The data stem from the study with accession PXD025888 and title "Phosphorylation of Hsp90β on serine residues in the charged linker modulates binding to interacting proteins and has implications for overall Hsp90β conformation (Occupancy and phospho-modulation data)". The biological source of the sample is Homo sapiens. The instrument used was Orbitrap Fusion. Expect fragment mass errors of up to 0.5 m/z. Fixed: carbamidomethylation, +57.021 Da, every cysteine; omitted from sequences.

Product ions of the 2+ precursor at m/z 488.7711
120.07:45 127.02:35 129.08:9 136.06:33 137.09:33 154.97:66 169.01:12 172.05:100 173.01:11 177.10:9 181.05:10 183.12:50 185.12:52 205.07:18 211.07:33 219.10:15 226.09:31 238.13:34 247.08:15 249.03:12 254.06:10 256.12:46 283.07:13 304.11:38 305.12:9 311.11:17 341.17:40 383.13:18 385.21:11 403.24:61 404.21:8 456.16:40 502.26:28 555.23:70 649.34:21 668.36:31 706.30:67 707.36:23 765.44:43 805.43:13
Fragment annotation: 172.05 b(2), 706.30 y(6), 154.97 b(2)-NH3 or y(1), 403.24 y(3), 256.12 y(2), 120.07 F immonium, 137.09 y(1)-H2O, 502.26 y(4), 707.36 y(6) iso1, 649.34 y(5), 311.11 b(4)-NH3, 805.43 y(7), 385.21 y(3)-H2O, 254.06 b(3)-NH3, 404.21 y(3) iso1
Top candidate: GNVGFVFTK[+8.0142]
Confidence in the match: near certain
Formula: C40[13C]6H69N9[15N]2O12; Calculated monoisotopic mass: 975.5269 Da; Error: +0.7 ppm; Intensity explained: 45%; Precursor neutral mass: 975.528 Da; Stretches of unproven order: G1-N2, T8-K9